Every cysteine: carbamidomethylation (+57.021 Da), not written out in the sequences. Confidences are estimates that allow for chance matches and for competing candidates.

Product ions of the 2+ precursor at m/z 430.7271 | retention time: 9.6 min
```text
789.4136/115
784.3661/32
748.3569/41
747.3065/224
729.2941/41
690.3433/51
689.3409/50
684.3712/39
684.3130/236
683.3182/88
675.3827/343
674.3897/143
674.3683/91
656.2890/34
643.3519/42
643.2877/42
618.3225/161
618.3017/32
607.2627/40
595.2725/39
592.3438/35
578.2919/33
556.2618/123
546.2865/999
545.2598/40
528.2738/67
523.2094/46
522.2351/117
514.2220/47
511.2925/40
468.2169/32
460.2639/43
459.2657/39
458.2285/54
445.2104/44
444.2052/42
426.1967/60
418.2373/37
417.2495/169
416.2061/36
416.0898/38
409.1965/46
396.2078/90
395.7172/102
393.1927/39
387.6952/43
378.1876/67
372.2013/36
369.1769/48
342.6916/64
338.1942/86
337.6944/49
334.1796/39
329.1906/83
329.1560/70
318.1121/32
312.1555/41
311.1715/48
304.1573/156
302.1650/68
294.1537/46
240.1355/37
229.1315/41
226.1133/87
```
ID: ADKEIER 0.98
Modifications: none | Share of listed intensity explained: 33% | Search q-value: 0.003 | From protein: Outer membrane protein TolC (SAMN05444388_104238, A0A1M5MND3) | Protein positions: 58-64 | Specificity: one end was not made by the enzyme
Peak identities: 304.1573 (y2), 417.2495 (y3), 546.2865 (y4), 674.3897 (y5), 337.6944 (y5++), 789.4136 (y6), 444.2052 (b4), 528.2738 (y4-H2O), 426.1967 (b4-H2O)

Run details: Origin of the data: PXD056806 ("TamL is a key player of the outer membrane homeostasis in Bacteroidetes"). The sample derives from Flavobacterium johnsoniae. Proteins were cut into peptides with trypsin. Spectra from timsTOF Pro.